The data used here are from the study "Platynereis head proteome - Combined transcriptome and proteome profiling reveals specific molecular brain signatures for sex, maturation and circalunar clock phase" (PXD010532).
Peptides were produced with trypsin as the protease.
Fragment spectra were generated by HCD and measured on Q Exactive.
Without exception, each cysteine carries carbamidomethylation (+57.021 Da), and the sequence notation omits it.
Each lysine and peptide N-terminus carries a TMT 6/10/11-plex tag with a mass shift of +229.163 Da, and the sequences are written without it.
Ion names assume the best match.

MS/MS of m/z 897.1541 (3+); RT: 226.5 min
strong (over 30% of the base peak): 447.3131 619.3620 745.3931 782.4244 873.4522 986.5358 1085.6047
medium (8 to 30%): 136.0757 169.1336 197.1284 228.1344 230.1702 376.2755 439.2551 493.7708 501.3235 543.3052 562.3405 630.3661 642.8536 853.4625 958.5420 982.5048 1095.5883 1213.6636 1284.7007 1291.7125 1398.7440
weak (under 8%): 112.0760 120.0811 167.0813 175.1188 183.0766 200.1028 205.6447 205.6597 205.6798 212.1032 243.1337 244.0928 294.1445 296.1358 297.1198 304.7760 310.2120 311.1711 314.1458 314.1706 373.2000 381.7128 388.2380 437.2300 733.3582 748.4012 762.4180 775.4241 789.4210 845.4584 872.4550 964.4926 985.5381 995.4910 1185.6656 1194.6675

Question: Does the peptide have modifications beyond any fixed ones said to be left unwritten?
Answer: Yes. The peptide carries the following: deamidation on N19.

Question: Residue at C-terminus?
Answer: It is lysine (K).

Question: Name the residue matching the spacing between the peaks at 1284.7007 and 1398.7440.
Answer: The residue mass of asparagine (N) is 114.0429, which matches the gap of 114.0433.

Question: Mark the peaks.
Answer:
| m/z | ion |
|---|---|
| 376.2755 | y1 |
| 447.3131 | y2 |
| 562.3405 | y3 |
| 619.3620 | y4 |
| 782.4244 | y5 |
| 853.4625 | y6 |
| 982.5048 | y7 |
| 1095.5883 | y8 |
| 1194.6675 | y9 |
| 1291.7125 | y10 |
| 388.2380 | b2 |
| 501.3235 | b3 |
| 630.3661 | b4 |
| 745.3931 | b5 |
| 873.4522 | b6 |
| 986.5358 | b7 |
| 1085.6047 | b8 |
| 1213.6636 | b9 |
| 1284.7007 | b10 |
| 1398.7440 | b11 |
| 964.4926 | y7-H2O |
| 845.4584 | a6 |
| 958.5420 | a7 |
| 1185.6656 | a9 |
| 169.1336 | PV-CO internal |
| 197.1284 | PV internal |
| 200.1028 | QA internal |
| 212.1032 | NP internal |
| 228.1344 | VQ internal |
| 243.1337 | LE internal |
| 244.0928 | DQ internal |
| 310.2120 | PVL internal |
| 311.1711 | NPV internal |
| 314.1458 | QAN internal |
| 314.1706 | LEA internal |
| 439.2551 | PVLE internal |
| 136.0757 | immonium Y |
| 230.1702 | tag ion |

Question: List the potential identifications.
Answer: GTLEDQIVQANPVLEAYGN[+0.9840]AK
Estimated confidence: 99%

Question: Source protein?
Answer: Myosin (A0A023PPQ5), residues 213 to 233; number of other genes with the same peptide: 1.